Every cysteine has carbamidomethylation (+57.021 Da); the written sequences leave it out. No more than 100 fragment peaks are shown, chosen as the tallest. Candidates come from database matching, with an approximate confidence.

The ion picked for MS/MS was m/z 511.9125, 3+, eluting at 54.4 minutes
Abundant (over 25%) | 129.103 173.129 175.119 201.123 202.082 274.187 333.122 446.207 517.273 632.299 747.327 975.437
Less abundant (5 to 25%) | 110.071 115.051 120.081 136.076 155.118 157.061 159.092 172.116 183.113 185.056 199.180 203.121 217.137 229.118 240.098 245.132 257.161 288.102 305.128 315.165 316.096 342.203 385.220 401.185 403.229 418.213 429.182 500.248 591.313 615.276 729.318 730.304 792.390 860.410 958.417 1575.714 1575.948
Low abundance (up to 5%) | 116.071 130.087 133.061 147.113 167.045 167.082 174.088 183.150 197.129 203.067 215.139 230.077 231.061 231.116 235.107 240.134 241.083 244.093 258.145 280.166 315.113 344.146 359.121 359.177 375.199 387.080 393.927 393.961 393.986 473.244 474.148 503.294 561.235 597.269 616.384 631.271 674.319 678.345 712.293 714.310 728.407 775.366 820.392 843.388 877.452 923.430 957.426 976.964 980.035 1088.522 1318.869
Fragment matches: 175.119: y1, 274.187: y2, 403.229: y3, 517.273: y4, 632.299: y5, 747.327: y6, 860.410: y7, 975.437: y8, 1088.522: y9, 202.082: b2, 333.122: b3, 446.207: b4, 674.319: b6, 257.161: y2-17, 385.220: y3-18, 500.248: y4-17, 615.276: y5-17, 729.318: y6-18, 730.304: y6-17, 843.388: y7-17, 957.426: y8-18, 958.417: y8-17, 185.056: b2-17, 315.113: b3-18, 316.096: b3-17, 429.182: b4-17, 174.088: a2, 305.128: a3, 418.213: a4, 201.123: int(ID-28), 203.067: int(DD-28), 217.137: int(MI-28), 229.118: int(ID), 230.077: int(DN), 231.061: int(DD), 244.093: int(NE), 245.132: int(MI), 342.203: int(IID), 344.146: int(DLD), 359.121: int(DNE), 359.177: int(NMI), 473.244: int(MIID), 474.148: int(DDNE)
Proposed sequence: SNMIIDLDDNEVR 99%
Modifications: none | Theoretical neutral mass: 1532.7141 Da | Error: +1.0 ppm | Share of listed intensity explained: 70% | Observed mass: 1532.716 Da | Order taken from the database: S1-N2

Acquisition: Organism(s): Schistosoma mansoni. Experimental condition: material: esophageal fragment; time: adult, 45 days after mouse infection. Digested with trypsin.